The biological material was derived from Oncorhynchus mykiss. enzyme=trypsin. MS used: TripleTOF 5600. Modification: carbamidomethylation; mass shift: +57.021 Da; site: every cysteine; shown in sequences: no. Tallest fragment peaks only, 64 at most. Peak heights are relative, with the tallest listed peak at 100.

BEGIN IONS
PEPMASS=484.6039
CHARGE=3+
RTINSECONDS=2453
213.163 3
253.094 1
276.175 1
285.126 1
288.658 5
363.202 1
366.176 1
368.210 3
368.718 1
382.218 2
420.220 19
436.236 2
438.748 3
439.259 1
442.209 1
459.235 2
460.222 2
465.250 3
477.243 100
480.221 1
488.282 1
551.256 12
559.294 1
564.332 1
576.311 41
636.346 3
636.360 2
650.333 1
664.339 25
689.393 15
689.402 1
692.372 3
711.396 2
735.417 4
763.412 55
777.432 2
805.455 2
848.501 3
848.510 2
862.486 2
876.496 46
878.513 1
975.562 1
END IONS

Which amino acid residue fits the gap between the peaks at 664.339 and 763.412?
Gap: 99.073 | Match: valine (V) | Residue mass: 99.068

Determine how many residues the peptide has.
14 residues in total.

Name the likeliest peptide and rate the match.
AQVHDIVLVGGSTR (99%)

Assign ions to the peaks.
m/z 363.20: y3
m/z 420.22: y4
m/z 477.24: y5
m/z 576.31: y6
m/z 288.66: y6(2+)
m/z 689.39: y7
m/z 436.24: b4
m/z 551.26: b5
m/z 664.34: b6
m/z 763.41: b7
m/z 876.50: b8
m/z 438.75: b8(2+)
m/z 975.56: b9
m/z 488.28: b9(2+)
m/z 459.24: y5-H2O
m/z 460.22: y5-NH3
m/z 559.29: y6-NH3
m/z 636.35: a6
m/z 735.42: a7
m/z 848.50: a8
m/z 253.09: int(HD)
m/z 366.18: int(HDI)
m/z 480.22: int(QVHD)

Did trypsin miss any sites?
It has none.

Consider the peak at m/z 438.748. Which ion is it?
That peak, m/z 438.748, is b8(2+): the first 8 residues (AQVHDIVL), charge 2+.